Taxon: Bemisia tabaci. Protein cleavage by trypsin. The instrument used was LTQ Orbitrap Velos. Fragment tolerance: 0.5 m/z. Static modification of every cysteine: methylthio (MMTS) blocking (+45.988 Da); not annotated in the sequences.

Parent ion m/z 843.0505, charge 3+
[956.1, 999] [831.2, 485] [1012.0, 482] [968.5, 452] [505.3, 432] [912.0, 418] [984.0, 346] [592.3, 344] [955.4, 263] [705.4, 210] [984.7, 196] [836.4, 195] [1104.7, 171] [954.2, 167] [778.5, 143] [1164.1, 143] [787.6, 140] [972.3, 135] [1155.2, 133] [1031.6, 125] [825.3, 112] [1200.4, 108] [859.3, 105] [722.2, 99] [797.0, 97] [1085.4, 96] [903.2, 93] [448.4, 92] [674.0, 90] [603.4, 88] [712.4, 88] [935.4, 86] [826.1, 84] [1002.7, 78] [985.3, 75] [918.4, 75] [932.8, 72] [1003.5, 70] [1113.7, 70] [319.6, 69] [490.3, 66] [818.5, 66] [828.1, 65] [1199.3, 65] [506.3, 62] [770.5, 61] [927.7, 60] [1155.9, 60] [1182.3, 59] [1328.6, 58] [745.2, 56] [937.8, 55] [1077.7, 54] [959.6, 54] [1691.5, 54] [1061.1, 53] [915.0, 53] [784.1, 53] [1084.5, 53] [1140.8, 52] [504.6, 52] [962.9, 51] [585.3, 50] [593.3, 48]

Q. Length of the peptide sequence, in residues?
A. Peptide length = 25 residues.

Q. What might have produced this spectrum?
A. AETSDVANAILDGADCVMLSGETAK - confident

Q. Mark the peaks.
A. 448.4 y4; 505.3 y5; 506.3 y5+i; 585.3 b6-H2O; 592.3 y6; 593.3 y6+i; 705.4 y7; 722.2 b15²⁺ or y14²⁺; 778.5 y15²⁺; 797.0 b16²⁺; 818.5 y8-H2O; 836.4 y8; 859.3 b9; 912.0 b18²⁺; 927.7 y18²⁺; 935.4 y9; 955.4 b10-NH3; 959.6 b19-H2O²⁺; 962.9 y19²⁺; 968.5 b19²⁺; 972.3 b10; 1012.0 b20²⁺; 1031.6 b21-H2O²⁺; 1061.1 y21-H2O²⁺; 1084.5 y10; 1085.4 b11; 1104.7 y22-H2O²⁺ or b22²⁺; 1113.7 y22²⁺; 1155.2 y23-H2O²⁺ or b23²⁺; 1164.1 y23²⁺; 1200.4 b12; 1328.6 b14